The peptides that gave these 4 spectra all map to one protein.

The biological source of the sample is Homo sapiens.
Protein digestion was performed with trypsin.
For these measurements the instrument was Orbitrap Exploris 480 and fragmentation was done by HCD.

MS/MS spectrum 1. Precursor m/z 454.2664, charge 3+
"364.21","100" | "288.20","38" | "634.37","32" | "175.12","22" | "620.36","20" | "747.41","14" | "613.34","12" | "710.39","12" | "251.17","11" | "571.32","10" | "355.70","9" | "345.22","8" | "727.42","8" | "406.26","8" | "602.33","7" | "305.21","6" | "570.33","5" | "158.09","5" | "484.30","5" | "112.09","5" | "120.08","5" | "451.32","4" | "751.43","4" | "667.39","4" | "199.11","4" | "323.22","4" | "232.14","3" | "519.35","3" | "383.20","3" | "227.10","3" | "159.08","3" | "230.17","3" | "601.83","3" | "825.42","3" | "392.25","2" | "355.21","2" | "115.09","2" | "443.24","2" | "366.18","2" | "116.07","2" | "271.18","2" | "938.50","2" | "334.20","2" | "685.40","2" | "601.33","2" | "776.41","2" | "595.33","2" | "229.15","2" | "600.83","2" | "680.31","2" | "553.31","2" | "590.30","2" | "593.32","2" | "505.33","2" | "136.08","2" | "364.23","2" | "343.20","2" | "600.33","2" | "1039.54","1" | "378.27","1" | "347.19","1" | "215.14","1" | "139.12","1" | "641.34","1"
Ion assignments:
112.09  R-NH3 immonium
158.09  y1-NH3
175.12  y1
199.11  int PE-CO
227.10  int PE
232.14  y2
251.17  y4²⁺
305.21  whole tag
345.22  y3
355.21  y6-H2O²⁺
355.70  y6-NH3²⁺
364.21  y6²⁺
378.27  a1
383.20  int PER
406.26  b1
484.30  y4-NH3
519.35  b2
553.31  int PERLG
613.34  y5-NH3
634.37  b3
710.39  y6-NH3
727.42  y6
825.42  y7-NH3
938.50  y8-NH3
Interpretation: [TMTpro]-TLDPERLGR 0.99

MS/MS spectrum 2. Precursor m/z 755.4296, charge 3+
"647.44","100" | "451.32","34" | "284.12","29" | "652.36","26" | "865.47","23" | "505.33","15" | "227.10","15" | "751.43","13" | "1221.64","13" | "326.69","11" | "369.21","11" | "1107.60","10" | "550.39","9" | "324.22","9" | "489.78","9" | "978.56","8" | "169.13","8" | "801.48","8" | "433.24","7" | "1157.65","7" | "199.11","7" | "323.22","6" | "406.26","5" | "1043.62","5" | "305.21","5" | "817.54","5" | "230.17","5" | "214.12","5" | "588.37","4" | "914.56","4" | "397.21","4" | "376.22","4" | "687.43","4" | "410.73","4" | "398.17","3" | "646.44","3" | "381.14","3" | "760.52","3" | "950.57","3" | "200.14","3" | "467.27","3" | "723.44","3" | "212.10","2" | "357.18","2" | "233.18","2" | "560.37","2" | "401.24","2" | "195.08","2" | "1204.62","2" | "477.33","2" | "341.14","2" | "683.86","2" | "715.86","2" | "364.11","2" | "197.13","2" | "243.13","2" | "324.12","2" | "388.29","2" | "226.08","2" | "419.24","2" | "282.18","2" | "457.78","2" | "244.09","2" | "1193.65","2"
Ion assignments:
169.13  int PV-CO
197.13  int PV
199.11  int PE-CO
212.10  int NP
214.12  int VN
226.08  int EN-H2O
227.10  int PE
243.13  int IE
244.09  int EN
284.12  int PEG
305.21  whole tag
324.22  y3²⁺
341.14  int ENP
357.18  int NIE
397.21  int PEGI
398.17  int NPEG
406.26  b1
451.32  y1
477.33  a2
505.33  b2
550.39  y2
588.37  b3-CH4SO
647.44  y3
652.36  b3
687.43  b4-CH4SO
723.44  a4
751.43  b4
760.52  y4
801.48  b5-CH4SO
817.54  y5
865.47  b5
914.56  b6-CH4SO
950.57  a6
978.56  b6
1107.60  b7
1157.65  b8-CH4SO
1193.65  a8
1204.62  b8-NH3
1221.64  b8
Interpretation: [TMTpro]-TVM[Oxidation]VNIENPEGIPVK[TMTpro] 0.99

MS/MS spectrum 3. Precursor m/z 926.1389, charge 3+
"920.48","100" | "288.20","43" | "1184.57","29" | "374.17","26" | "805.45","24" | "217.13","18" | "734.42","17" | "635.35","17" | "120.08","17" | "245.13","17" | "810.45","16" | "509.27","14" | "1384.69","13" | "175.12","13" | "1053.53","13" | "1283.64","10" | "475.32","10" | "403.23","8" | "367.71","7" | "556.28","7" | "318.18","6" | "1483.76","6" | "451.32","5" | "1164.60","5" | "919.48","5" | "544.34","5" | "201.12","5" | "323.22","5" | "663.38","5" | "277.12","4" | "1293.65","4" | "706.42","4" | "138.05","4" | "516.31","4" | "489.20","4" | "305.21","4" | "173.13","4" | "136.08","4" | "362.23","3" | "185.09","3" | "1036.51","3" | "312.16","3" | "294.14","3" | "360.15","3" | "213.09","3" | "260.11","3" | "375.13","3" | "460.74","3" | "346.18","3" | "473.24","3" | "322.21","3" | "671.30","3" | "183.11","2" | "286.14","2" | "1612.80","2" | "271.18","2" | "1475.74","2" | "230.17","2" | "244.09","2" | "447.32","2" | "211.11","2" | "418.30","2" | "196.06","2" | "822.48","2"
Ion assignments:
120.08  F immonium
173.13  int VT-CO
175.12  y1
183.11  int VT-H2O
185.09  int DP-CO
201.12  int VT
213.09  int DP
217.13  int PF-CO
244.09  int QD
245.13  int PF
260.11  int C[Carbamidomethyl]V
271.18  y2-NH3
277.12  int FE
286.14  int VAD
288.20  y2
305.21  whole tag
360.15  int DPF
362.23  b1
374.17  int PFE
375.13  int MQD
403.23  y3
447.32  a2
473.24  int PFEV
475.32  b2
489.20  int DPFE
516.31  y4
635.35  b3
663.38  y5
706.42  a4
734.42  b4
805.45  b5
810.45  y6
920.48  b6
1036.51  y8-NH3
1053.53  y8
1164.60  b8
1184.57  y9
1283.64  y10
1293.65  b9
1384.69  y11
1475.74  b11-H2O
1483.76  y12
1612.80  y13
Interpretation: [TMTpro]-GIC[Carbamidomethyl]VADPFEVTVMQDFFIDLR 0.99

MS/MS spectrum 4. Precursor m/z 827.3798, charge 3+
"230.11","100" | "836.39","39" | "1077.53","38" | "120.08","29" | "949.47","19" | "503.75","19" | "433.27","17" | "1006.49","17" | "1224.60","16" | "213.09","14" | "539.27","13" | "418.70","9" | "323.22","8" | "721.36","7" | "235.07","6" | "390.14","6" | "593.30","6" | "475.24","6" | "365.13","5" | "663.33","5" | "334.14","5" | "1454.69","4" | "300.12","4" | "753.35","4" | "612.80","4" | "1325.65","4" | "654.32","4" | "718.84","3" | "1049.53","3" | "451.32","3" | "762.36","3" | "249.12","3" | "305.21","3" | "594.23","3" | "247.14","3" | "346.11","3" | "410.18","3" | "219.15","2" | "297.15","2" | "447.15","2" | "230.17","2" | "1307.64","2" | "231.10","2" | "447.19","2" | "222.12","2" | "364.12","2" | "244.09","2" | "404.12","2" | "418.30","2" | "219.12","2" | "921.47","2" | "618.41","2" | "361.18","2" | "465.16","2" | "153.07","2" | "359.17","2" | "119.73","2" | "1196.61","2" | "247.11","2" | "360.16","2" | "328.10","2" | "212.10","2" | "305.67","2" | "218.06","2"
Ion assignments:
120.08  F immonium
212.10  y2-H2O
213.09  y2-NH3
218.06  int GC[Carbamidomethyl]
219.12  int M[Oxidation]V-CO
219.15  int VF-CO
230.11  y2
231.10  int TE
235.07  int SM[Oxidation]
244.09  int QD
247.11  int M[Oxidation]V
247.14  int VF
249.12  int FT
305.21  whole tag
334.14  int SM[Oxidation]V
346.11  int ESM[Oxidation]-H2O
364.12  int ESM[Oxidation]
365.13  int FGC[Carbamidomethyl]
390.14  y3
404.12  int C[Carbamidomethyl]QD
433.27  b1
465.16  int TESM[Oxidation]
593.30  b2
594.23  y5
721.36  b3
836.39  b4
921.47  a5
949.47  b5
1006.49  b6
1049.53  a7
1077.53  b7
1196.61  a8
1224.60  b8
1307.64  b9-H2O
1325.65  b9
1454.69  b10
Interpretation: [TMTpro]-QC[Carbamidomethyl]QDLGAFTESM[Oxidation]VVFGC[Carbamidomethyl]PN 0.99

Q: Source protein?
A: Complement C3 (C3, P01024).